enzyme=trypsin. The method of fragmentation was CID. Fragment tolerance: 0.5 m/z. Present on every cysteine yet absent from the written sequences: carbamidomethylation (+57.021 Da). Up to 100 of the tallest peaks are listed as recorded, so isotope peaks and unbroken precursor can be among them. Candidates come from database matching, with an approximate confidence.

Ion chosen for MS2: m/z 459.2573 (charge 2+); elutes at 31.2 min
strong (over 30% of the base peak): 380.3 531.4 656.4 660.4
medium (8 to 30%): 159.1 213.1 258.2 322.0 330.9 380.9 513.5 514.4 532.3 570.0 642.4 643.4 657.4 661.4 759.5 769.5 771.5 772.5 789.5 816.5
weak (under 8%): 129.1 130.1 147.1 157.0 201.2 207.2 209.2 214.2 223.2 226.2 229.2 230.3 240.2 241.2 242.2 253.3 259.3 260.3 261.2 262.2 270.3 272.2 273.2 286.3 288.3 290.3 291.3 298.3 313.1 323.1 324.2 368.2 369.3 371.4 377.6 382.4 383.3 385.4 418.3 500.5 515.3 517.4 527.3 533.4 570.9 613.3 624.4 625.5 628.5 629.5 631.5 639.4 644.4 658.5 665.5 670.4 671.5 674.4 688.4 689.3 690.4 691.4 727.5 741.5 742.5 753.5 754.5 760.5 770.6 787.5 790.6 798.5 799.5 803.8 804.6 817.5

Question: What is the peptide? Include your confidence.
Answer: TGVELRDK, 0.99

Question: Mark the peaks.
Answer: 147.1: y1; 159.1: b2; 240.2: b3-H2O; 258.2: b3; 262.2: y2; 322.0: y5-H2O²⁺; 330.9: y5²⁺; 369.3: b4-H2O; 380.3: y6²⁺; 500.5: b5; 513.5: y4-H2O; 531.4: y4; 532.3: y4 13C; 639.4: b6-NH3; 642.4: y5-H2O; 656.4: b6; 657.4: b6 13C; 660.4: y5; 661.4: y5 13C; 741.5: y6-H2O; 753.5: b7-H2O; 759.5: y6; 760.5: y6 13C; 771.5: b7; 772.5: b7 13C; 798.5: y7-H2O; 816.5: y7; 817.5: y7 13C

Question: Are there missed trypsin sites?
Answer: Cleavage did not occur after R6; the total is 1.